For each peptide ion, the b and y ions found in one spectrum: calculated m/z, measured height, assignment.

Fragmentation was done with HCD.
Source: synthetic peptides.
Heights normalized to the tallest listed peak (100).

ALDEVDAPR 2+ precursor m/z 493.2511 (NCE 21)
175.119 (1) = y1
185.128 (48) = b2
272.172 (9) = y2
279.156 (1) = y5++
300.155 (19) = b3
343.209 (13) = y3
343.677 (1) = y6++
401.190 (11) = y7++
429.198 (16) = b4
457.733 (10) = y8++
458.236 (52) = y4
528.266 (10) = b5
557.304 (32) = y5
643.293 (3) = b6
686.347 (21) = y6
714.330 (2) = b7
801.374 (100) = y7
811.383 (1) = b8
914.458 (1) = y8

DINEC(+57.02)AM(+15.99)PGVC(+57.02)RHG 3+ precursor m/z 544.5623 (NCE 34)
213.098 (3) = y2
229.118 (28) = b2
343.161 (10) = b3
369.199 (5) = y3
391.690 (31) = y7++
465.208 (7) = y8++
500.726 (8) = y9++
529.230 (18) = y4
580.742 (17) = y10++
628.298 (7) = y5
645.263 (4) = y11++
685.320 (9) = y6
702.284 (21) = y12++
703.272 (5) = b6
782.373 (100) = y7
929.408 (8) = y8
1000.445 (5) = y9
1160.476 (3) = y10

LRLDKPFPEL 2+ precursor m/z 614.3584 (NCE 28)
132.102 (1) = y1
261.145 (4) = y2
270.192 (4) = b2
358.197 (86) = y3
362.229 (6) = b6++
383.277 (1) = b3
435.763 (8) = b7++
484.290 (14) = b8++
498.303 (17) = b4
505.266 (5) = y4
548.811 (39) = b9++
557.816 (34) = y9++
602.318 (9) = y5
626.398 (22) = b5
723.451 (7) = b6
730.413 (4) = y6
845.440 (1) = y7
870.520 (100) = b7
958.524 (4) = y8

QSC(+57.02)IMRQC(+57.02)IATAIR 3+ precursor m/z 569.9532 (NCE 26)
175.119 (37) = y1
376.129 (5) = b3
460.288 (36) = y4
531.325 (84) = y5
544.803 (48) = y9++
610.324 (100) = y10++
644.409 (24) = y6
666.866 (39) = y11++
746.881 (56) = y12++
790.397 (34) = y13++
804.440 (8) = y7

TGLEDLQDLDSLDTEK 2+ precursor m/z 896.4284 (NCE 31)
147.113 (16) = y1
159.076 (27) = b2
272.160 (48) = b3
276.155 (10) = y2
377.203 (42) = y3
401.203 (28) = b4
492.230 (44) = y4
516.230 (47) = b5
605.314 (17) = y5
629.314 (13) = b6
692.346 (56) = y6
757.373 (4) = b7
807.373 (63) = y7
872.400 (8) = b8
920.457 (52) = y8
985.484 (3) = b9
1035.484 (100) = y9
1100.511 (3) = b10
1163.543 (60) = y10
1276.627 (48) = y11
1391.654 (58) = y12
1520.696 (36) = y13

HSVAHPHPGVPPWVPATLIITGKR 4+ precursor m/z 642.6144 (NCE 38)
175.119 (16) = y1
225.098 (14) = b2
340.510 (7) = b10+++
360.235 (9) = y3
372.861 (4) = b11+++
383.691 (7) = b7++
395.204 (6) = b4
460.728 (8) = b9++
461.283 (14) = y4
510.262 (100) = b10++
532.263 (18) = b5
535.340 (13) = y10++
558.789 (24) = b11++
574.367 (27) = y5
607.315 (12) = b12++
629.315 (4) = b6
687.451 (27) = y6
700.355 (20) = b13++
749.889 (12) = b14++
766.374 (19) = b7
800.535 (12) = y7
901.583 (25) = y8
972.620 (10) = y9
1019.517 (37) = b10
1069.673 (69) = y10

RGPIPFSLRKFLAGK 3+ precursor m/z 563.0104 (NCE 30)
147.113 (88) = y1
204.134 (79) = y2
214.130 (5) = b2
261.163 (14) = b5++
268.166 (4) = y5++
275.171 (49) = y3
378.214 (3) = b7++
388.255 (15) = y4
424.267 (46) = b4
512.806 (13) = b9++
521.319 (7) = b5
535.324 (13) = y5
576.854 (19) = b10++
632.382 (11) = y11++
650.388 (27) = b11++
663.419 (5) = y6
668.388 (5) = b6
706.930 (53) = b12++
742.448 (100) = b13++
755.420 (4) = b7
765.961 (11) = y14++
770.959 (95) = b14++
1263.757 (5) = y11

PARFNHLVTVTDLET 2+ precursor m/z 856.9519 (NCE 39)
120.066 (7) = y1
169.097 (3) = b2
249.108 (2) = y2
325.198 (7) = b3
362.192 (100) = y3
418.730 (93) = b7++
468.264 (26) = b8++
472.267 (1) = b4
518.788 (13) = b9++
568.322 (3) = b10++
586.310 (17) = b5
676.359 (7) = b12++
723.369 (66) = b6
836.453 (22) = b7
935.521 (12) = b8
1036.569 (4) = b9
1135.637 (1) = b10
1351.712 (13) = b12

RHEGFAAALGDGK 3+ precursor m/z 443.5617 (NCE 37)
147.113 (23) = y1
147.587 (11) = b2++
204.134 (100) = y2
212.109 (18) = b3++
240.619 (46) = b4++
294.167 (31) = b2
314.154 (31) = b5++
319.161 (26) = y3
349.672 (37) = b6++
376.183 (78) = y4
385.191 (10) = b7++
423.210 (15) = b3
480.231 (79) = b4
489.267 (51) = y5
560.304 (39) = y6
627.300 (71) = b5
631.341 (22) = y7
698.337 (36) = b6
702.378 (10) = y8
769.374 (15) = b7
840.411 (11) = b8

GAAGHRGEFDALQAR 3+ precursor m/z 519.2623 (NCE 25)
129.066 (20) = b2
175.119 (3) = y1
187.611 (1) = y3++
200.103 (8) = b3
244.153 (3) = y4++
246.156 (4) = y2
257.124 (4) = b4
275.646 (3) = b6++
279.672 (2) = y5++
304.157 (1) = b7++
337.185 (1) = y6++
368.678 (17) = b8++
374.215 (20) = y3
394.183 (3) = b5
410.719 (3) = y7++
442.212 (15) = b9++
487.299 (20) = y4
499.726 (43) = b10++
535.244 (28) = b11++
550.284 (1) = b6
558.336 (28) = y5
581.802 (14) = y10++
591.786 (9) = b12++
650.331 (25) = y11++
655.815 (3) = b13++
673.363 (17) = y6
678.842 (82) = y12++
691.334 (2) = b14++
714.361 (100) = y13++
736.349 (4) = b8
749.879 (1) = y14++
820.431 (7) = y7
883.417 (1) = b9
949.474 (1) = y8
998.444 (2) = b10
1006.495 (2) = y9
1069.481 (2) = b11
1182.565 (1) = b12

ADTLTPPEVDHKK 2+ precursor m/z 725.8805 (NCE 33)
147.113 (3) = y1
187.071 (4) = b2
275.208 (3) = y2
288.119 (32) = b3
401.203 (7) = b4
412.267 (13) = y3
426.732 (3) = y7++
475.259 (26) = y8++
502.251 (10) = b5
525.783 (3) = y9++
527.294 (5) = y4
626.362 (4) = y5
696.356 (1) = b7
755.405 (2) = y6
852.457 (17) = y7
949.510 (100) = y8
1050.558 (20) = y9
1163.642 (3) = y10

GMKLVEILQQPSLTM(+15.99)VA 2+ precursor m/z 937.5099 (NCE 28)
189.123 (7) = y2
317.164 (6) = b3
336.159 (28) = y3
430.248 (24) = b4
437.206 (26) = y4
529.317 (31) = b5
637.323 (3) = y6
658.359 (24) = b6
734.375 (100) = y7
771.443 (52) = b7
843.452 (7) = b15++
862.434 (10) = y8
884.527 (31) = b8
990.492 (6) = y9
1012.586 (19) = b9
1103.577 (7) = y10
1140.645 (48) = b10
1324.729 (7) = b12
1437.813 (9) = b13
1538.861 (4) = b14

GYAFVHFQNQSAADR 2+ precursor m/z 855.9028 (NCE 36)
175.119 (40) = y1
221.092 (64) = b2
290.146 (4) = y2
292.129 (100) = b3
361.183 (6) = y3
432.220 (6) = y4
439.198 (13) = b4
519.252 (12) = y5
538.266 (3) = b5
587.273 (33) = y10++
636.808 (4) = y11++
647.311 (16) = y6
675.325 (11) = b6
710.342 (2) = y12++
745.860 (4) = y13++
761.354 (23) = y7
822.393 (5) = b7
889.412 (44) = y8
950.452 (2) = b8
1036.481 (93) = y9
1173.540 (80) = y10
1272.608 (24) = y11
1419.676 (7) = y12
1490.714 (3) = y13

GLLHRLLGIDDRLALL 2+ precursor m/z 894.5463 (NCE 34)
132.102 (8) = y1
245.186 (14) = y2
421.256 (10) = b4
493.287 (17) = y9++
577.357 (19) = b5
585.408 (45) = y5
680.396 (19) = b12++
700.435 (100) = y6
772.457 (9) = b14++
803.525 (8) = b7
828.999 (14) = b15++
985.568 (19) = y9
1088.657 (59) = b10
1098.652 (15) = y10
1203.684 (30) = b11
1211.736 (22) = y11